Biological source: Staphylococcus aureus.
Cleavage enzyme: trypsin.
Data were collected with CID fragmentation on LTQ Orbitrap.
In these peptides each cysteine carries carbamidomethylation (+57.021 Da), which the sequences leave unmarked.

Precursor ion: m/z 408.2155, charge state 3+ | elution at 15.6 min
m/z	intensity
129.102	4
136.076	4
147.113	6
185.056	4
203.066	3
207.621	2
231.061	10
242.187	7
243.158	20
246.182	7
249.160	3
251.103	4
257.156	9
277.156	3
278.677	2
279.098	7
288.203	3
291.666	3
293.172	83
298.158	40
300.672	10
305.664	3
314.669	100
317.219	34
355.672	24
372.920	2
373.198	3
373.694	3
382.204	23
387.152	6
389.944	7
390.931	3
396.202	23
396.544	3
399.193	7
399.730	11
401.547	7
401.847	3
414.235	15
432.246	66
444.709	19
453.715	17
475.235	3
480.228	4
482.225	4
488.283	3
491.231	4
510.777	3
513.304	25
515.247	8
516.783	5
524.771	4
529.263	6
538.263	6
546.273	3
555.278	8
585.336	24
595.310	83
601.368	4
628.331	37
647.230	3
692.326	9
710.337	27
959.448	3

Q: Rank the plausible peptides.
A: LKGDVDYDAVK
Assignment confidence: 99%

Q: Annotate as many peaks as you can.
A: b6^2 at 314.669 | y5 at 595.310 | y4 at 432.246 | y5^2 at 298.158 | b6 at 628.331 | y3 at 317.219 | y6 at 710.337 | b5 at 513.304 | y6^2 at 355.672 | b7^2 at 396.202 | b8-18^2 at 444.709 | b8^2 at 453.715 | b4 at 414.235 | y6-18 at 692.326 | b5^2 at 257.156 | y10^2 at 555.278 | b2 at 242.187 | DY internal at 279.098 | y2 at 246.182 | GDVD internal at 387.152 | y1 at 147.113 | imm(Y) at 136.076 | DY-28 internal at 251.103 | y9-18^2 at 482.225 | y9^2 at 491.231 | y1-18 at 129.102 | b9-18^2 at 480.228 | y10-18^2 at 546.273 | b6-18^2 at 305.664 | b9-18 at 959.448 | b4^2 at 207.621

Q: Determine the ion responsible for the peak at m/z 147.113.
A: Peak m/z 147.113 -> y1: the last residue (K), charge 1+.